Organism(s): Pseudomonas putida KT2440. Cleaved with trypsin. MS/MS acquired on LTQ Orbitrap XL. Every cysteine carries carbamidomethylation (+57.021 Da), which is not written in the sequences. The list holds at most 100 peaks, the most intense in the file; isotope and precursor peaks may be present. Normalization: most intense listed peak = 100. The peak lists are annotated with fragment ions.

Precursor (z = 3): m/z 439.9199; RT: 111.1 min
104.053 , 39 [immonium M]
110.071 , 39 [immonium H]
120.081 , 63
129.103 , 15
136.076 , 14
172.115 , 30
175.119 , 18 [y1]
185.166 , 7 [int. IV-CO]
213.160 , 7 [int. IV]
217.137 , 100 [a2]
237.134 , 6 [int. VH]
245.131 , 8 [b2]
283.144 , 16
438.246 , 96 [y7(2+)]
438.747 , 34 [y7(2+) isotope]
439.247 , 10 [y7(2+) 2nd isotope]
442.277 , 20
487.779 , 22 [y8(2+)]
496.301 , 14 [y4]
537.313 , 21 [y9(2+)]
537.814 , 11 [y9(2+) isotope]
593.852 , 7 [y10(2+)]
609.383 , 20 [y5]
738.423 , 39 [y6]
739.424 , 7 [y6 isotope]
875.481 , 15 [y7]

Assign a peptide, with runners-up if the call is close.
MIVVHELAHLR
ID confidence: 0.99

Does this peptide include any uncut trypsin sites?
No site was missed.

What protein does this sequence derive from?
Metal-dependent hydrolase (ygjP, Q88D69), residues 130 to 140.

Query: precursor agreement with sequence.
-0.6 ppm, based on a calculated m/z of 439.9202.

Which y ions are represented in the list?
y1, y4, y5, y6, y7, y8, y9 and y10.